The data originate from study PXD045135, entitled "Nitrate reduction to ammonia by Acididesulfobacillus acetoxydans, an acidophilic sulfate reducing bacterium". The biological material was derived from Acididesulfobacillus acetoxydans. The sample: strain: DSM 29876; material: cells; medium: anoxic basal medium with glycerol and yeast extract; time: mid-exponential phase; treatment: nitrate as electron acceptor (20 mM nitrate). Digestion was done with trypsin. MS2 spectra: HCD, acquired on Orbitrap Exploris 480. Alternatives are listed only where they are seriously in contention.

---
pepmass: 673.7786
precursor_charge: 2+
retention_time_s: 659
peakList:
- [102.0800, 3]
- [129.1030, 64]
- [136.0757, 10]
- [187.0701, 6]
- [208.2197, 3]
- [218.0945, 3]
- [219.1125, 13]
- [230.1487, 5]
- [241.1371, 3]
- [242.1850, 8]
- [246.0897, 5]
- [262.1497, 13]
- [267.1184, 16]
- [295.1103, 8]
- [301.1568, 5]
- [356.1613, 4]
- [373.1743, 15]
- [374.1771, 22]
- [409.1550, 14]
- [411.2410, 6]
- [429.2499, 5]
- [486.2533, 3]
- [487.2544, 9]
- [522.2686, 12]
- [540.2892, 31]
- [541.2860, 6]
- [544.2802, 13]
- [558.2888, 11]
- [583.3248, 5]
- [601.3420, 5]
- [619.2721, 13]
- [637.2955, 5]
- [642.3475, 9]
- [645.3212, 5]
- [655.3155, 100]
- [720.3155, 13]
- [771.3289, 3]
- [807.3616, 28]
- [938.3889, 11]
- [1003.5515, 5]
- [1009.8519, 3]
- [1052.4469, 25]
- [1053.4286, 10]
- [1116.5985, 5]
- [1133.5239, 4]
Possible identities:
* YMNMSTGQGDSR: 99%
Modifications: none; Elemental formula: C52H83N17O21S2; Backbone bonds with an ion: 6 of 11; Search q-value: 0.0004
Assignments:
mz,ion
136.0757,imm Y
262.1497,y2
267.1184,a2
295.1103,b2
409.1550,b3
619.2721,y6
720.3155,y7
807.3616,y8
938.3889,y9
1052.4469,y10